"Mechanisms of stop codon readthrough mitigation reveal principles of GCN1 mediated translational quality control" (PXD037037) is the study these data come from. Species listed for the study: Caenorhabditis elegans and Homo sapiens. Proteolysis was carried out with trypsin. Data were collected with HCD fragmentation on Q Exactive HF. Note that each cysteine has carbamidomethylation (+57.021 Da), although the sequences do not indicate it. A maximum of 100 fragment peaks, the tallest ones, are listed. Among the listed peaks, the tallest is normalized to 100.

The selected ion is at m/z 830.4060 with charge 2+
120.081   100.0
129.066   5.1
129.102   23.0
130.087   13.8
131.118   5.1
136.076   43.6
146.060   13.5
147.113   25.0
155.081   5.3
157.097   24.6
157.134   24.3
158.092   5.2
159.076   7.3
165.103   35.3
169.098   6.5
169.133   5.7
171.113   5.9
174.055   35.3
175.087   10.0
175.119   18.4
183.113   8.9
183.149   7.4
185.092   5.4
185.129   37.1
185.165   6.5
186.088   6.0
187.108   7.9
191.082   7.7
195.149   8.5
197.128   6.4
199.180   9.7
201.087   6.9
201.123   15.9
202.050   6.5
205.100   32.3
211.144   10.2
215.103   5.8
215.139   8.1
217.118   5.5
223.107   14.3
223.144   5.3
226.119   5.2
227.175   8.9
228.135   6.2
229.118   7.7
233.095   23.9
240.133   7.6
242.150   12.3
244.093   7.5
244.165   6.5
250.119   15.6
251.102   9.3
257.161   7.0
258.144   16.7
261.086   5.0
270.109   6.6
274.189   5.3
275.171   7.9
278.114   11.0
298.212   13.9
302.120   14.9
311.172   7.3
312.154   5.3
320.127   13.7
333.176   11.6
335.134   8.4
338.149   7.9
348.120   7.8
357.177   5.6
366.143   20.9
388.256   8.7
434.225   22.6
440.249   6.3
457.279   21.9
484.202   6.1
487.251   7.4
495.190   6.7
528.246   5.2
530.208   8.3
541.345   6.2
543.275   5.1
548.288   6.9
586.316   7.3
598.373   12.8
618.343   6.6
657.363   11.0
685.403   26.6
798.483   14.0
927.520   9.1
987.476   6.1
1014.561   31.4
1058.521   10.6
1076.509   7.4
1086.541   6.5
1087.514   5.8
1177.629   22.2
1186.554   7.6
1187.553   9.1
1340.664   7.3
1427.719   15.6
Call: TMSYYSELSGPGLVR
Posterior probability: 99%
Not ruled out: none
Elemental formula: C73H114N18O24S | Theoretical neutral mass: 1658.7974 Da | Precursor error: +0.0 ppm | Backbone bonds with an ion: 11 of 14 | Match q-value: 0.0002 | Species: Caenorhabditis elegans
Peak assignments: 136.076 imm(Y), 158.092 y1-17, 175.119 y1, 205.100 a2, 233.095 b2, 240.133 int LSG-18, 257.161 y2-17, 258.144 int LSG, 274.189 y2, 302.120 b3-18, 320.127 b3, 541.345 y5, 598.373 y6, 685.403 y7, 798.483 y8, 927.520 y9, 1014.561 y10, 1177.629 y11, 1340.664 y12, 1427.719 y13